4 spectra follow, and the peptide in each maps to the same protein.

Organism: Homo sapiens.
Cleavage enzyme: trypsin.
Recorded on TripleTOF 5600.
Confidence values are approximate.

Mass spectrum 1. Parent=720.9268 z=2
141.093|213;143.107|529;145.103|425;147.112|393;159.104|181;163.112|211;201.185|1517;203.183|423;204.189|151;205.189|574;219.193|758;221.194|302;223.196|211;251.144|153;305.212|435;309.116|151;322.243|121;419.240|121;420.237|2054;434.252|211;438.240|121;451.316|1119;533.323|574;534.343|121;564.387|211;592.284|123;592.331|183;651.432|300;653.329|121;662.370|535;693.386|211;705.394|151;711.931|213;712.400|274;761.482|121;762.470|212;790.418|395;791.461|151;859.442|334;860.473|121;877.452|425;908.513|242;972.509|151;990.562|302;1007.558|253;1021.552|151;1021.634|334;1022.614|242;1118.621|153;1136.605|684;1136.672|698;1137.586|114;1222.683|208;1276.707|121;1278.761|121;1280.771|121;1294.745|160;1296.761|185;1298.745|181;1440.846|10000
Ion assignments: y1 +K[iTRAQ8plex] 451.316; y3 +SI 651.432; b1 +[iTRAQ8plex]-D 420.237; b2 +I 533.323; b3 +E 662.370; b4 +Q 790.418; b5 +S 877.452; y4-H2O 761.482; y4-NH3 762.470; b5-H2O 859.442; parent-H2O++ 711.931; parent 1440.846; whole tag 305.212
Best match: [iTRAQ8plex]-DIEQSIK[iTRAQ8plex], 99%

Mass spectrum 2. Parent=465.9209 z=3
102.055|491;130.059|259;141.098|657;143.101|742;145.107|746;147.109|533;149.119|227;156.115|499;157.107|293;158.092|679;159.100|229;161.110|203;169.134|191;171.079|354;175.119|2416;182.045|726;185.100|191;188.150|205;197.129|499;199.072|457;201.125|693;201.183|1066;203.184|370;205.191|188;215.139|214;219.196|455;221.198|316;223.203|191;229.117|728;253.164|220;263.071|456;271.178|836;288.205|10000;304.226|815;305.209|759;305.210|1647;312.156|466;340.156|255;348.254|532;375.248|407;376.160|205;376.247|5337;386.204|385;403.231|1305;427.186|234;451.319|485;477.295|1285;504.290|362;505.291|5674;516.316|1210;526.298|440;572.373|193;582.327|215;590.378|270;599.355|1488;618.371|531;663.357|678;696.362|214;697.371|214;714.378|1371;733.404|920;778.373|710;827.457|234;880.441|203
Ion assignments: y1 +R 175.119; y2 +I 288.205; y3 +D 403.231; y4 +L 516.316; y5 +M[Oxidation] 663.357; y6 +D 778.373; b1 +[iTRAQ8plex]-A 376.247; b2 +E 505.291; b3 +I 618.371; b4 +D 733.404; b5 +M[Oxidation] 880.441; y1-H2O 157.107; y1-NH3 158.092; y2-NH3 271.178; y3-NH3 386.204; y5-CH4SO 599.355; y6-CH4SO 714.378; y7-CH4SO 827.457; a1 348.254; a2 477.295; a3 590.378; int(ID-CO) 201.125; int(ID) 229.117; int(DM[Oxidation]) 263.071; E immonium 102.055; whole tag 305.210
Best match: [iTRAQ8plex]-AEIDM[Oxidation]LDIR, 99%

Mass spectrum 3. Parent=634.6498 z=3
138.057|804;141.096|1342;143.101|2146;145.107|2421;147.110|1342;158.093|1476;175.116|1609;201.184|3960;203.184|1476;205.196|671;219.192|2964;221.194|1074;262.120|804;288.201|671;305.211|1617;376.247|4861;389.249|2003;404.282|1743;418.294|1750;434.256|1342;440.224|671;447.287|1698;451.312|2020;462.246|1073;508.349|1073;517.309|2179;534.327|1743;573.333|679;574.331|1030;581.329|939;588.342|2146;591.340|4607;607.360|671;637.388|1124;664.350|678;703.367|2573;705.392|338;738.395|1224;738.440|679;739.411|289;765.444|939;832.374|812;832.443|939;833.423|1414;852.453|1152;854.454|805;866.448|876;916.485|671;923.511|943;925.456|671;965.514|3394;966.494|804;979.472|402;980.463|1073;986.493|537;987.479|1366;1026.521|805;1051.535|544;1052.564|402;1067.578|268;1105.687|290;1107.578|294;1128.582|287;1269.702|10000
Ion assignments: y1 +R 175.116; y2 +L 288.201; y3 +T 389.249; y4 +Q 517.309; y5 +A 588.342; y6 +D 703.367; b1 +[iTRAQ8plex]-A 376.247; b2 +A 447.287; b3 +S 534.327; b4 +G 591.340; b5 +F 738.395; b6 +N 852.453; y1-NH3 158.093; b4-H2O 573.333; whole tag 305.211
Best match: [iTRAQ8plex]-AASGFNAM[Oxidation]EDAQTLR, 99%

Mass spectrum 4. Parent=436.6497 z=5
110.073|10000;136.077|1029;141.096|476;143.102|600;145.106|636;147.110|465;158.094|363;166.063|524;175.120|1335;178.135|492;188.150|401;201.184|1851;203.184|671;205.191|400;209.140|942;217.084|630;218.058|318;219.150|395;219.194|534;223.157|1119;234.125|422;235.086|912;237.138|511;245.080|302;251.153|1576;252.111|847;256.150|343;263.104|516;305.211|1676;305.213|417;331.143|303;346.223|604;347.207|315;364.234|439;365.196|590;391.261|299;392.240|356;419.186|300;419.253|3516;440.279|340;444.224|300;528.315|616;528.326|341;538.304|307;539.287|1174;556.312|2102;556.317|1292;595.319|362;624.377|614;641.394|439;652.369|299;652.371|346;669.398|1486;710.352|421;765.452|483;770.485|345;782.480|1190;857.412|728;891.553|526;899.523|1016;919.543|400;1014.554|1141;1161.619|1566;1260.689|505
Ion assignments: y1 +R 175.120; y3 +YK[iTRAQ8plex] 770.485; y4 +E 899.523; y5 +D 1014.554; y6 +F 1161.619; y7 +V 1260.689; b1 +[iTRAQ8plex]-N 419.253; b2 +H 556.312; b3 +L 669.398; b4 +L 782.480; b5 +H 919.543; y1-NH3 158.094; b2-H2O 538.304; b2-NH3 539.287; b3-NH3 652.371; b4-NH3 765.452; a1 391.261; a2 528.315; a3 641.394; int(FD) 263.104; int(HLL) 364.234; H immonium 110.073; Y immonium 136.077; whole tag 305.213
Best match: [iTRAQ8plex]-NHLLHVFDEYK[iTRAQ8plex]R, 99%

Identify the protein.
Annexin A4 (ANXA4, P09525).

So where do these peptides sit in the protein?
AASGFNAMEDAQTLR (10-24), NHLLHVFDEYKR (203-214), DIEQSIK (219-225), AEIDMLDIR (276-284).

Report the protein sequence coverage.
43 of 319 residues covered (13%).